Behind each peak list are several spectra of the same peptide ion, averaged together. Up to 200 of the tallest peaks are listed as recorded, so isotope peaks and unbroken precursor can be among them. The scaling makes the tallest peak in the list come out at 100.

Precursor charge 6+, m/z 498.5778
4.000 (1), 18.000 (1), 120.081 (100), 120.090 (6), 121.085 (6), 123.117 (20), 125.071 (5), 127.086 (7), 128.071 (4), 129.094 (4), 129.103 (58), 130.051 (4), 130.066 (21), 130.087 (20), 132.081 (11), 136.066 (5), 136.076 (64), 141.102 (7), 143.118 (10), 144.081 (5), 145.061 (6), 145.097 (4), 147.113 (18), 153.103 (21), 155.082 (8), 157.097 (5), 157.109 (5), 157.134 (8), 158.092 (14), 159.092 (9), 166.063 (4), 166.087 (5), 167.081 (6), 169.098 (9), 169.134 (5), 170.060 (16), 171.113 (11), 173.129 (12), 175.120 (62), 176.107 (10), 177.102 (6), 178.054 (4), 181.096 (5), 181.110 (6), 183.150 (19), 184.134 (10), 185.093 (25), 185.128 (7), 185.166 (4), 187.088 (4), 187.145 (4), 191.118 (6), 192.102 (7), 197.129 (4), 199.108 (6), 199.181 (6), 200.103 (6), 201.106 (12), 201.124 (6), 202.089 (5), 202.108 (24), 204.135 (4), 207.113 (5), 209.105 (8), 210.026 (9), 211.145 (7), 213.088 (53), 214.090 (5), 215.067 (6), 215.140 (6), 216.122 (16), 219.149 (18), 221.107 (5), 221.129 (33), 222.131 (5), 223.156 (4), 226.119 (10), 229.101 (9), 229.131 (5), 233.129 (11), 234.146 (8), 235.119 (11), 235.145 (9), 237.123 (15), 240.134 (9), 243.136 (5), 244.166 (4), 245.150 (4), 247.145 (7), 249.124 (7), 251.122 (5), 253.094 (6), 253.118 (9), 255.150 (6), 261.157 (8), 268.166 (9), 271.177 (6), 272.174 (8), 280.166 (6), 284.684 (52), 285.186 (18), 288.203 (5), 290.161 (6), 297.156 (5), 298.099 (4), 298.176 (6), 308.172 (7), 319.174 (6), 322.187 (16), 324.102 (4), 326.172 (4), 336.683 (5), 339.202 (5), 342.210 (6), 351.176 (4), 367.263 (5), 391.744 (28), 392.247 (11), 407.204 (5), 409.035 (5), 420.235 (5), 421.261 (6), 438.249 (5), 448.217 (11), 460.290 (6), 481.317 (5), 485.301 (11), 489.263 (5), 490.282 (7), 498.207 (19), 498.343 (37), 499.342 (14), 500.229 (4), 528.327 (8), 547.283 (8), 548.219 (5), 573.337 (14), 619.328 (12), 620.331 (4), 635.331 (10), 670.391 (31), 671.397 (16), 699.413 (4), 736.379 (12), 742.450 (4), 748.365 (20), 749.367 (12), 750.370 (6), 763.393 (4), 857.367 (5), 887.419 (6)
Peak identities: y1 +R 175.120, y2 +F 322.187, y6 635.331, b2 +HA 209.105, b3 +V 308.172, b4 +I 421.261, b6++ +HN 336.683, y1-H2O 157.109, y1-NH3 158.092, b3-H2O 290.161, a2 181.110, internal-PLQ 339.202, Imm-F 120.081, Imm-Y 136.076, Imm-F 13C 121.085
Candidate sequences:
* HAVIHNQSN[Deamidated]GSTYTPLQHIHN[Deamidated]GQGAFR 85%
* HAVIHN[Deamidated]QSNGSTYTPLQHIHN[Deamidated]GQGAFR 5%
Too few site-determining ions to place the modification firmly.
Modifications: deamidation on N9 and deamidation on N21
Molecular formula: C129H192N42O41
Share of listed intensity explained: 19%
Backbone bonds with an ion: 7 of 26
Protein match: 2-oxoglutarate dehydrogenase E1 component (sucA, P0AFG3)

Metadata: Sample species: Escherichia coli. The fragments were produced by HCD.